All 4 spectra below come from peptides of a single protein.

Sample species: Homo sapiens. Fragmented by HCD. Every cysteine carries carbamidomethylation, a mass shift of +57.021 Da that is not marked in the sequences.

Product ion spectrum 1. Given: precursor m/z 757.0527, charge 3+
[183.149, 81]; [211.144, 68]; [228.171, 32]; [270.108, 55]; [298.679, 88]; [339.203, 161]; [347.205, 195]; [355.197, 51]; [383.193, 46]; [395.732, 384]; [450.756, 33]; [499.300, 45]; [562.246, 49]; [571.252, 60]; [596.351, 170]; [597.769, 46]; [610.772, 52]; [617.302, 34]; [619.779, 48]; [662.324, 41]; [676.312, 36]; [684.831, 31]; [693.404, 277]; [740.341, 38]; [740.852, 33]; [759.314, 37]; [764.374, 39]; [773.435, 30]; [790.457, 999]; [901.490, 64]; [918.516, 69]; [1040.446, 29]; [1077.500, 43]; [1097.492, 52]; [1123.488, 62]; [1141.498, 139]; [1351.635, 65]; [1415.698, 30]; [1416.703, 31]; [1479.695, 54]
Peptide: PDGLPHFM(ox)ETPLQPPPPVQR (secure)
Identified fragments:
499.300  y4
596.351  y5
298.679  y5^2
693.404  y6
347.205  y6^2
790.457  y7
395.732  y7^2
918.516  y8
270.108  b3
383.193  b4
617.302  b6
764.374  b7
1040.446  b9
1141.498  b10
571.252  b10^2
619.779  b11^2
1351.635  b12
1479.695  b13
773.435  y7-17
901.490  y8-17
1077.500  b10-64
1123.488  b10-18
562.246  b10-18^2
610.772  b11-18^2
1415.698  b13-64
355.197  a4
183.149  internal-LP-28
211.144  internal-LP
339.203  internal-PLQ
759.314  internal-PHFM(ox)ET
1416.703  b13-64 iso1

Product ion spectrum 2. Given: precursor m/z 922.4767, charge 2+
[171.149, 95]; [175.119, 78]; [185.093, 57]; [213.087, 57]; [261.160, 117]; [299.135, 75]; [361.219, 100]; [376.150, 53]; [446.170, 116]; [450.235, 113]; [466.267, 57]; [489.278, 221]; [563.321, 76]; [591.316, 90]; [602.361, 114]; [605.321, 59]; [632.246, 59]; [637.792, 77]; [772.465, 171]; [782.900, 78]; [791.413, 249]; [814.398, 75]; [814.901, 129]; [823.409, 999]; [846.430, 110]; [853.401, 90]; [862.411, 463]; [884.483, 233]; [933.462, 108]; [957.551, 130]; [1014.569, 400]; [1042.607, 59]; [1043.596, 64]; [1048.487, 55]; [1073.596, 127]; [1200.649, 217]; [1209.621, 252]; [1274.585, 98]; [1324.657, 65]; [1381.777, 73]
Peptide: VVPSNM(ox)WGGQGLLGASVR (secure)
Identified fragments:
175.119  y1
361.219  y3
489.278  y5
602.361  y6
772.465  y8
957.551  y10
1014.569  y11
1200.649  y12
823.409  y16^2
791.413  y16-64^2
814.398  y16-18^2
814.901  y16-17^2
171.149  a2
185.093  internal-PS
299.135  internal-PSN
446.170  internal-PSNM(ox)
632.246  internal-PSNM(ox)W

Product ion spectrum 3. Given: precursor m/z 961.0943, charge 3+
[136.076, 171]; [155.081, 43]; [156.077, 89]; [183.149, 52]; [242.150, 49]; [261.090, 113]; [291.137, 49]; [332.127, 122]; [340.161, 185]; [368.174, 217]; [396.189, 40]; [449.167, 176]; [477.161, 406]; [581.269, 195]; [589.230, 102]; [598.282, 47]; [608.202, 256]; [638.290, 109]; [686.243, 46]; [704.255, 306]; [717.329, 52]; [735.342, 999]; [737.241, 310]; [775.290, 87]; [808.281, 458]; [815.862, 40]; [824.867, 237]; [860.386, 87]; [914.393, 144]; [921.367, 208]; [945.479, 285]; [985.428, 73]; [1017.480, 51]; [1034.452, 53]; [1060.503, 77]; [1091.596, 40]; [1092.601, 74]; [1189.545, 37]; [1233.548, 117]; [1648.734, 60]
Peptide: (pyro)-QSDYMEALLQAPGSSMEDPLPGPGSPSH (secure)
Identified fragments:
156.077  y1
340.161  y3
581.269  y6
291.137  y6^2
638.290  y7
735.342  y8
368.174  y8^2
945.479  y10
1060.503  y11
1189.545  y12
1648.734  y17
824.867  y17^2
860.386  y18^2
477.161  b4
608.202  b5
737.241  b6
808.281  b7
921.367  b8
1034.452  b9
1233.548  b11
717.329  y8-18
815.862  y17-18^2
449.167  a4
155.081  internal-PG
242.150  internal-LQ
261.090  internal-ME
332.127  internal-MEA
396.189  internal-PGPGS
589.230  internal-PGSSME
136.076  imm. Y

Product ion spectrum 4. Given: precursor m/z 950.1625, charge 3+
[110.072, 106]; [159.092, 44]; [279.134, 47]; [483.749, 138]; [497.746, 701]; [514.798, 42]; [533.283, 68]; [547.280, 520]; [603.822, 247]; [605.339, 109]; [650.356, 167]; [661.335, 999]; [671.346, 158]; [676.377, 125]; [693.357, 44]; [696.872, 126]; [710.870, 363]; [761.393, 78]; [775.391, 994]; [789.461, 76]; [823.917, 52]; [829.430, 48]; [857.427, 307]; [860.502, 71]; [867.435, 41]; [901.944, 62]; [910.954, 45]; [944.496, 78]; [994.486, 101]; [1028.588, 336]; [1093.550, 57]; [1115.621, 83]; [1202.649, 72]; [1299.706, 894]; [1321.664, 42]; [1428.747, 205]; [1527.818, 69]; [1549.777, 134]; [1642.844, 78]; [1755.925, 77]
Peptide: RASEQVWHVLDVEPSSPAALAGLRPY (secure)
Identified fragments:
279.134  y2
605.339  y5
676.377  y6
789.461  y7
860.502  y8
1028.588  y10
514.798  y10^2
1115.621  y11
1202.649  y12
1299.706  y13
650.356  y13^2
1428.747  y14
1527.818  y15
1642.844  y16
1755.925  y17
671.346  b6
857.427  b7
994.486  b8
497.746  b8^2
1093.550  b9
547.280  b9^2
603.822  b10^2
1321.664  b11
661.335  b11^2
710.870  b12^2
1549.777  b13
775.391  b13^2
823.917  b14^2
867.435  b15^2
910.954  b16^2
901.944  b16-18^2
829.430  a7
110.072  imm. H
159.092  imm. W

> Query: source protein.
Golgi reassembly-stacking protein 1 (GORASP1, Q9BQQ3).

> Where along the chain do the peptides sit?
VVPSNMWGGQGLLGASVR (84-101), RASEQVWHVLDVEPSSPAALAGLRPY (107-132), QSDYMEALLQAPGSSMEDPLPGPGSPSH (250-277), PDGLPHFMETPLQPPPPVQR (282-301).

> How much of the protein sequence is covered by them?
Covered: 92 of 440 residues = 21%.